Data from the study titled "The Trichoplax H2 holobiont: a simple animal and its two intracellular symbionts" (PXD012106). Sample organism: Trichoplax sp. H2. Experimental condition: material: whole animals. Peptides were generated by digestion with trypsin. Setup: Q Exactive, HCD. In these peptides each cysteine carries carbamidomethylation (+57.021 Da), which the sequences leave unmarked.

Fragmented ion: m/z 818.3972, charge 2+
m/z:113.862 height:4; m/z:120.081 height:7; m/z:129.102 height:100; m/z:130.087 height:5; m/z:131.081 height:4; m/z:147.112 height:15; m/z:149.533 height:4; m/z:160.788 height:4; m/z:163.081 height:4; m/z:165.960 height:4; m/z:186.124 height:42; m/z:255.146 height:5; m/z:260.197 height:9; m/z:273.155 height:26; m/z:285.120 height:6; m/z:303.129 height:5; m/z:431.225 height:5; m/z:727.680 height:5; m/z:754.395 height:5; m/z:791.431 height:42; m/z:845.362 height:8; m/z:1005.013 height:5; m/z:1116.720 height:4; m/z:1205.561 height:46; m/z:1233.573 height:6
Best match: SASGKPDSDPSFAELK
Chance of being right: 0.90
Other contenders: -
Mods: none
Elemental formula: C70H110N18O27
Precursor mass error: +0.7 ppm
Protein match: FERM domain-containing protein (TRIADDRAFT_19795, B3RHY4)
Measured neutral mass: 1634.780 Da
Residues whose order the peaks leave open: S1-G4, P6-D9, P10-E14
Peak labels:
m/z:113.862 height:4 ann:none; m/z:120.081 height:7 ann:F immonium; m/z:129.102 height:100 ann:y1-H2O+; m/z:130.087 height:5 ann:y1-NH3+; m/z:131.081 height:4 ann:a2+; m/z:147.112 height:15 ann:y1+; m/z:149.533 height:4 ann:none; m/z:160.788 height:4 ann:none; m/z:163.081 height:4 ann:none; m/z:165.960 height:4 ann:none; m/z:186.124 height:42 ann:int GK; m/z:255.146 height:5 ann:int SGK-H2O; m/z:260.197 height:9 ann:y2+; m/z:273.155 height:26 ann:int SGK; m/z:285.120 height:6 ann:b4-H2O+; m/z:303.129 height:5 ann:b4+; m/z:431.225 height:5 ann:b5+; m/z:727.680 height:5 ann:none; m/z:754.395 height:5 ann:none; m/z:791.431 height:42 ann:y7+; m/z:845.362 height:8 ann:b9+; m/z:1005.013 height:5 ann:none; m/z:1116.720 height:4 ann:none; m/z:1205.561 height:46 ann:y11+; m/z:1233.573 height:6 ann:none